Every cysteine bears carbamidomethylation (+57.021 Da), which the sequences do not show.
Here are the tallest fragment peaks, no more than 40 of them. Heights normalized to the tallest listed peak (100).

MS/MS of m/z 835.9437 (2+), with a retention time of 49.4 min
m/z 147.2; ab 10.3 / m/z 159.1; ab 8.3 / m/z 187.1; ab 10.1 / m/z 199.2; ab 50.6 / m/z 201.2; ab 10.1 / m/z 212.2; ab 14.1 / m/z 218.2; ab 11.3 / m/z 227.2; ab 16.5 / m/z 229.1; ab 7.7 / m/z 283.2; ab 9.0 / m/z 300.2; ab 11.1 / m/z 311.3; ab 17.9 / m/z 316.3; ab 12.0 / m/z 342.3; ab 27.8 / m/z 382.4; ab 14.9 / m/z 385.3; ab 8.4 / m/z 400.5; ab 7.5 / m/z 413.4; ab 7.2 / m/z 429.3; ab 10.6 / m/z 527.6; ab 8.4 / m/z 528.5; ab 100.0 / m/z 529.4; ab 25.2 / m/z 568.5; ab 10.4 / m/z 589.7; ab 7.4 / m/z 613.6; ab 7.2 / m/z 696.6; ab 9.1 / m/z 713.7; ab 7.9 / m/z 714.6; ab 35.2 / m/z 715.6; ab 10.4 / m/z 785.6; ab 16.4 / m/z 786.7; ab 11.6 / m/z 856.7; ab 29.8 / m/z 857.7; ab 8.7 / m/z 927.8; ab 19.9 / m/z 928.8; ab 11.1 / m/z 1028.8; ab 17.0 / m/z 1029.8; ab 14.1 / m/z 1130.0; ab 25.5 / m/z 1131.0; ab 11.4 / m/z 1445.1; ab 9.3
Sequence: LIDAETTAAAWPNVAK
Estimated probability: 99%
Modifications: none; Chemical formula: C75H119N19O24; Explained intensity: 74%; Bonds covered: 11 of 15; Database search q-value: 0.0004
Matched peaks: y5 = 528.5, a2 = 199.2, y6 = 714.6, y8 = 856.7, b3 = 342.3, y11 = 1130.0, y5 M+1 = 529.4, y9 = 927.8, y10 = 1028.8, b2 = 227.2, y7 = 785.6, y10 M+1 = 1029.8, y11 M+1 = 1131.0, y2 = 218.2, y9 M+1 = 928.8, y3-NH3 = 300.2, y6 M+1 = 715.6, y1 = 147.2, y2-NH3 = 201.2, y6-H2O = 696.6, y8 M+1 = 857.7, a4 = 385.3, Imm-W = 159.1

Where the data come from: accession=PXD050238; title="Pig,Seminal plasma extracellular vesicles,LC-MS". Biological source: Sus scrofa domesticus. Sample conditions: strain: Yorkshire; material: seminal plasma extracellular vesicles; extract: ultracentrifugation-isolated vesicles, urea lysis, FASP trypsin digest. The protein sample was treated with trypsin for digestion. The spectra come from Orbitrap Fusion, and fragmentation was by HCD. Fragment masses are of low resolution, good to about 0.5 m/z.